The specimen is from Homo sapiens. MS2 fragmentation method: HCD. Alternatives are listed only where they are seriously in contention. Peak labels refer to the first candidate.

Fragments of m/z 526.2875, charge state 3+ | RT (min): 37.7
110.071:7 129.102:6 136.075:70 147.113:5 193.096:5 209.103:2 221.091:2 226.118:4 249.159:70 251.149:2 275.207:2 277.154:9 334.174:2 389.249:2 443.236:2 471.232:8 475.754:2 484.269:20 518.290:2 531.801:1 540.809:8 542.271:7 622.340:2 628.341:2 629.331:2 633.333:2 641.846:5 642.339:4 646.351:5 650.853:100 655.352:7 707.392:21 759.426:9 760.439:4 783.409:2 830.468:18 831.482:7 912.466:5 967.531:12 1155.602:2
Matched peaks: 147.113: y1, 275.207: y2, 389.249: y3, 518.290: y4, 646.351: y5, 759.426: y6, 830.468: y7, 967.531: y8, 484.269: y8²⁺, 540.809: y9²⁺, 622.340: y10²⁺, 650.853: y11²⁺, 707.392: y12²⁺, 277.154: b2, 334.174: b3, 129.102: y1-H2O, 628.341: y5-H2O, 629.331: y5-NH3, 475.754: y8-NH3²⁺, 531.801: y9-H2O²⁺, 641.846: y11-H2O²⁺, 642.339: y11-NH3²⁺, 249.159: a2, 193.096: int. GY-CO, 209.103: int. HA, 221.091: int. GY, 251.149: int. LH, 471.232: int. GYLH, 110.071: Imm-H, 136.075: Imm-Y
Interpretation: YIGYLHAIQENKK
Certainty: secure, 99%
Modifications: none | Elemental formula: C73H113N19O20 | Explained intensity: 90% | From protein: Small integral membrane protein 8 (SMIM8, Q96KF7) | Residues: 63-75 | Protein's organism: Homo sapiens | Neutral mass: 1575.841 Da | Order not fixed by the main ion series: none